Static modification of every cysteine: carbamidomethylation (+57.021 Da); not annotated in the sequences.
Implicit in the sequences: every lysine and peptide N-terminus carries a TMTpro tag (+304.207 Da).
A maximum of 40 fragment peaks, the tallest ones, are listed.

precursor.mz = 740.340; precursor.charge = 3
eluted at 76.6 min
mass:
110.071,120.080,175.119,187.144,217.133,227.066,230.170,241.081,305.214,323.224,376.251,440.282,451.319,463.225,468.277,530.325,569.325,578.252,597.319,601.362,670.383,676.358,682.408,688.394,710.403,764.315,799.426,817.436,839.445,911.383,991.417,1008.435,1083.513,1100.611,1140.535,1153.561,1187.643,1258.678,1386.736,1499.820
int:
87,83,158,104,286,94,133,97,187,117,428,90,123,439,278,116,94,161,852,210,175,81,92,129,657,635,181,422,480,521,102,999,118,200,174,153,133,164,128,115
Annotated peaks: 175.119 y1 +R; 463.225 y4 +SNS; 578.252 y5 +D; 764.315 y7 +GE; 911.383 y8 +F; 1008.435 y9 +P; 468.277 b1 +Y; 597.319 b2 +E; 710.403 b3 +L; 839.445 b4 +E; 1083.513 b6 +ED; 1140.535 b7 +G; 991.417 y9-NH3; 440.282 a1; 569.325 a2; 682.408 a3; 120.080 imm. F; 305.214 whole tag
Proposed peptide: YELEEDGAPFGEDSNSR (prob. 0.99)
Calculated mass: 2217.9987 Da
Bonds covered: 12 of 16
Source protein: Nardilysin (Nrdc, Q8BHG1)
Position in protein: 1104-1120
Protein's organism: Mus musculus
Measured neutral mass: 2217.998 Da

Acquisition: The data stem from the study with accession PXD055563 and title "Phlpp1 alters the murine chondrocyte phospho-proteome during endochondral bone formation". The biological source of the sample is Mus musculus. Conditions of this sample: material: chondrocytes; extract: total protein (unenriched); fraction: 05. Enzymatic digestion was performed using trypsin. The experiment used Orbitrap Fusion Lumos as its mass spectrometer.